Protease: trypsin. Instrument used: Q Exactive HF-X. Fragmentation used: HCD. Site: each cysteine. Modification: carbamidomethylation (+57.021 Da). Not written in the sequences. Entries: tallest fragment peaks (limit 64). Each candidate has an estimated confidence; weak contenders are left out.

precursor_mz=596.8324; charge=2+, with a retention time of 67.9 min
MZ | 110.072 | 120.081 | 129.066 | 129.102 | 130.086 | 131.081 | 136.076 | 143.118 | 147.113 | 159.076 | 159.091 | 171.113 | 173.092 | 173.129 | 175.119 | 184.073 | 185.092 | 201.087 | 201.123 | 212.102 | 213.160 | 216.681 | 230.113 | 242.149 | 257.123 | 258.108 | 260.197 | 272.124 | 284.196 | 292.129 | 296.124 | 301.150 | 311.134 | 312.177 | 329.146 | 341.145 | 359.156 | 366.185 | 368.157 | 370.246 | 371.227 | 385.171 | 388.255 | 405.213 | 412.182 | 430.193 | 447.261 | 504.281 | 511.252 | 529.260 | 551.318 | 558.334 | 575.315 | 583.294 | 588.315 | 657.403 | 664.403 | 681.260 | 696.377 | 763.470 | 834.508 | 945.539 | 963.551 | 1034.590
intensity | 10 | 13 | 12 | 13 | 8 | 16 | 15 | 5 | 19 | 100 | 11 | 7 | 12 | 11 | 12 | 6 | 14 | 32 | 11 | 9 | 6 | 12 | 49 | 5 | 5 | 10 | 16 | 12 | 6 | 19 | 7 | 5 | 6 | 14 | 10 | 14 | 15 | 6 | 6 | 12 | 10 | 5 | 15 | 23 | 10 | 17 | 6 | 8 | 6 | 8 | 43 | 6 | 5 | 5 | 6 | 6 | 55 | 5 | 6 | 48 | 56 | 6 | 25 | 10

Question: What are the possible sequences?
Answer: TGAEAVLYQIK, almost certain

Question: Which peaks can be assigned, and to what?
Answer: 129.066 is int GA, 129.102 is y1-H2O, 130.086 is y1-NH3, 131.081 is a2, 136.076 is imm. Y, 143.118 is int AV-CO, 147.113 is y1, 159.076 is b2, 171.113 is int AV, 173.092 is int AE-CO, 201.087 is int AE, 212.102 is b3-H2O, 213.160 is int VL, 230.113 is b3, 242.149 is int QI, 258.108 is int GAE, 260.197 is y2, 272.124 is int AEA, 284.196 is int AVL, 292.129 is int YQ, 329.146 is int GAEA, 341.145 is b4-H2O, 359.156 is b4, 370.246 is y3-H2O, 371.227 is y3-NH3, 388.255 is y3, 405.213 is int LYQ, 412.182 is b5-H2O, 430.193 is b5, 447.261 is int AVLY, 504.281 is int VLYQ, 511.252 is b6-H2O, 529.260 is b6, 551.318 is y4, 588.315 is parent-NH3 2+, 664.403 is y5, 763.470 is y6, 834.508 is y7, 945.539 is y8-H2O, 963.551 is y8, 1034.590 is y9